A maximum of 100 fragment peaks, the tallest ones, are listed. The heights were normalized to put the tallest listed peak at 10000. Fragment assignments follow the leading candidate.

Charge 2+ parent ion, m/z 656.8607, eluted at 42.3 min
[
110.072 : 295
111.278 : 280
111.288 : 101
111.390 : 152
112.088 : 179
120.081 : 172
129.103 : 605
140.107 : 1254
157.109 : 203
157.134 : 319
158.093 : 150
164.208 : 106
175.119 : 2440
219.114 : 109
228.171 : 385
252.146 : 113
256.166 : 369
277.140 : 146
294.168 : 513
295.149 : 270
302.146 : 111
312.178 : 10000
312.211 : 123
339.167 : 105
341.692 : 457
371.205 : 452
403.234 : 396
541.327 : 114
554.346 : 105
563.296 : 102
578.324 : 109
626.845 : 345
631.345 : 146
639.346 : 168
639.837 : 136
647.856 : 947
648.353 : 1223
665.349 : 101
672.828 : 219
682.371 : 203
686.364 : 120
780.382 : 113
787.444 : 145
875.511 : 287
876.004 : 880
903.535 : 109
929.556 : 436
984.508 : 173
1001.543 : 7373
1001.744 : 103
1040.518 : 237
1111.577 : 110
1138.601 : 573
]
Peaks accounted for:
175.119,y1+ +R
312.178,y2+ +H
682.371,y5+ +RVD
341.692,y5++
256.166,b2+ +K(prop)A
403.234,b3+ +F
631.345,b5+ +LD
787.444,b6+ +R
1001.543,b8+ +VD
1138.601,b9+ +H
157.109,y1-H2O+
158.093,y1-NH3+
294.168,y2-H2O+
295.149,y2-NH3+
665.349,y5-NH3+
780.382,y6-NH3+
984.508,b8-NH3+
157.134,a1+
228.171,a2+
647.856,p-H2O++
648.353,p-NH3++
219.114,int AF
371.205,int DRV
110.072,imm H
112.088,imm R-NH3
120.081,imm F
Peptide candidates:
1. K(prop)AFLDRVDHR | moderate, 70%
2. (prop)-KAFLDRVDHR | very weak, 15%
Localization is not certain.
Organism: Homo sapiens

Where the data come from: The sample derives from Homo sapiens. Conditions of this sample: strain: U2OS; material: cells (histone gel bands from total extract). The proteins had been digested by trypsin. Mass spectrometer Q Exactive HF, fragmentation HCD.